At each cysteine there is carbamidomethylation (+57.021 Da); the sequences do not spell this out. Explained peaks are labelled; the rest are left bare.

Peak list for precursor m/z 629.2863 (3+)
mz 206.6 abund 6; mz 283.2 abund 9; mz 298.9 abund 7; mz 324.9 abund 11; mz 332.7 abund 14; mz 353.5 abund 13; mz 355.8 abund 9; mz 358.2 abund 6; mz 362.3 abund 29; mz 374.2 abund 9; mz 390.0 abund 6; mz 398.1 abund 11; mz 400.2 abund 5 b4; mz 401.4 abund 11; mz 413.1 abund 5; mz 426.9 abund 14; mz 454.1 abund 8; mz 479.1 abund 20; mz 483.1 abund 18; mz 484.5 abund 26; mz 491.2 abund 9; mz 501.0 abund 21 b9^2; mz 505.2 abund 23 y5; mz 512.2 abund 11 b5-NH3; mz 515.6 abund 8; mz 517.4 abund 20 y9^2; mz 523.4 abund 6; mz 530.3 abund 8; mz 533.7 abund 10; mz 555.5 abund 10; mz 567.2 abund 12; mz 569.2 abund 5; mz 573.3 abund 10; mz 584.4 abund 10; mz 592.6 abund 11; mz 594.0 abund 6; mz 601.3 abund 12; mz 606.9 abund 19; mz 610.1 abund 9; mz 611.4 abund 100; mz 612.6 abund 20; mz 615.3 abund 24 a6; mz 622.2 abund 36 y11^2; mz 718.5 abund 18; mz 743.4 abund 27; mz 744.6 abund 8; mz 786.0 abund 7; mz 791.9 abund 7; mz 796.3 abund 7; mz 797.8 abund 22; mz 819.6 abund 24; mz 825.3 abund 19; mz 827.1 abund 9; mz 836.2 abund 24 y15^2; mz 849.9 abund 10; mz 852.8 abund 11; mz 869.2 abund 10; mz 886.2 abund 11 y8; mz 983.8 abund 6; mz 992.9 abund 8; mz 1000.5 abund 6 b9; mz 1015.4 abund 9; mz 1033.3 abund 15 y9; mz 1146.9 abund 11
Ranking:
  TLGQENPIFM[Oxidation]M[Oxidation]SDSGAR 99%
PTMs: oxidation on M10 and oxidation on M11
Molecular formula: C77H124N22O29S2
Calculated monoisotopic mass: 1884.8346 Da
Share of listed intensity explained: 22%
Bond coverage: 6 of 16
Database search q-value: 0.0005
From protein: DNA-directed RNA polymerase subunit beta' (rpoC, A0A2T5IJC0)
Residues: 719-735
Measured neutral mass: 1884.837 Da

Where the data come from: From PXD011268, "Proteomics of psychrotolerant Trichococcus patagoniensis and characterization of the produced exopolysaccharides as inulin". Sample source (organism): Trichococcus patagoniensis. Experimental condition: strain: DSM 18806T; material: cells; treatment: growth at 30 °C; extract: French press lysate, in-gel tryptic digest; fraction: gel slice a. The protease here was trypsin. Instrument = LTQ Orbitrap; fragmentation = CID. Fragment m/z values are accurate only to about 0.5.